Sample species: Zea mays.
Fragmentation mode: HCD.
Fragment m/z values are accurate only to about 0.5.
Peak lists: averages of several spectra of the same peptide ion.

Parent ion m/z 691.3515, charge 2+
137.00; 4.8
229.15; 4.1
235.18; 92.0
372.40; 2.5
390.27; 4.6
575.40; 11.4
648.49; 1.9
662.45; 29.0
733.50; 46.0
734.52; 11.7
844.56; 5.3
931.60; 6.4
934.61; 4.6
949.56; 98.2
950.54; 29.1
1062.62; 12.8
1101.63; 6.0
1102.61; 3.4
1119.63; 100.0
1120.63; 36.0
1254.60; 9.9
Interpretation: YVGLSEASADTIR
Probability correct: 99%
Modified residues: none
Monoisotopic mass: 1380.6885 Da
Bond coverage: 6 of 12
Peak identities: 1119.63 [y11], 949.56 [y9], 235.18 [a2], 733.50 [y7], 1120.63 [y11 iso1], 950.54 [y9 iso1], 662.45 [y6], 1062.62 [y10], 734.52 [y7 iso1], 575.40 [y5], 931.60 [y9-18], 1101.63 [y11-18], 844.56 [y8-18], 372.40 [y3-17]